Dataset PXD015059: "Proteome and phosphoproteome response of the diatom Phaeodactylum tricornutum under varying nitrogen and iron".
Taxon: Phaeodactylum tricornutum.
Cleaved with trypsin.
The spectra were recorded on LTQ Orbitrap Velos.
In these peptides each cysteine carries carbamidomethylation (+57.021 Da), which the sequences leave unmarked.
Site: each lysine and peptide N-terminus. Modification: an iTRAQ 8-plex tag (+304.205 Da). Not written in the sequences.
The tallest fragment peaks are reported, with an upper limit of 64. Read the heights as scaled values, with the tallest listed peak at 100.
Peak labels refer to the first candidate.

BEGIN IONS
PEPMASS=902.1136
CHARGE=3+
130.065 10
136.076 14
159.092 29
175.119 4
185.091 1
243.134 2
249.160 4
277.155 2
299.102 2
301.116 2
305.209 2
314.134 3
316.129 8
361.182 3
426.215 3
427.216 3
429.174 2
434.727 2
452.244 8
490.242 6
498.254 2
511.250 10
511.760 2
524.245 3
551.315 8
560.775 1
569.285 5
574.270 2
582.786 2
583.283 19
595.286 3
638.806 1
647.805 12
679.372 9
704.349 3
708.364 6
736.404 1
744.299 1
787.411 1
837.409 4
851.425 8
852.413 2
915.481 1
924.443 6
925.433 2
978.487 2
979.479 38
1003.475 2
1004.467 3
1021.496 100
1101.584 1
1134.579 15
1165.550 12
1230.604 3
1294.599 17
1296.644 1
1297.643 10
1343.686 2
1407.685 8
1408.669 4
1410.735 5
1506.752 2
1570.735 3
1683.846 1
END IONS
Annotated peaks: [(175.12, "y1+ +R"), (361.18, "y3+ +GE"), (524.25, "y4+ +Y"), (595.29, "y5+ +A"), (708.36, "y6+ +L"), (837.41, "y7+ +E"), (924.44, "y8+ +S"), (1021.50, "y9+ +P"), (511.25, "y9++"), (1134.58, "y10+ +I"), (1297.64, "y11+ +Y"), (1410.74, "y12+ +L"), (452.24, "b1+ +M(ox)"), (551.32, "b2+ +V"), (679.37, "b3+ +Q"), (736.40, "b4+ +G"), (851.43, "b5+ +D"), (979.48, "b6+ +Q"), (1165.55, "b7+ +W"), (1294.60, "b8+ +E"), (1407.69, "b9+ +L"), (1570.74, "b10+ +Y"), (1683.85, "b11+ +I"), (1003.48, "y9-H2O+"), (1004.47, "y9-NH3+"), (915.48, "b6-CH4SO+"), (1230.60, "b8-CH4SO+"), (1343.69, "b9-CH4SO+"), (1506.75, "b10-CH4SO+"), (185.09, "internal PS"), (243.13, "internal EL"), (249.16, "internal LY-CO"), (277.16, "internal LY"), (301.12, "internal QGD"), (314.13, "internal PSE"), (316.13, "internal WE"), (427.22, "internal IPSE"), (429.17, "internal QGDQ"), (498.25, "internal PSELA"), (136.08, "imm(Y)"), (159.09, "imm(W)")]
Proposed sequence: M(ox)VQGDQWELYIPSELAYGER
Estimated confidence: firm
PTMs: oxidation on M1
Monoisotopic mass: 2703.3157 Da
Intensity explained: 81%
Bond coverage: 18 of 19
Protein: peptidylprolyl isomerase (PTTT1_LOCUS29469, A0A8J9S8U2)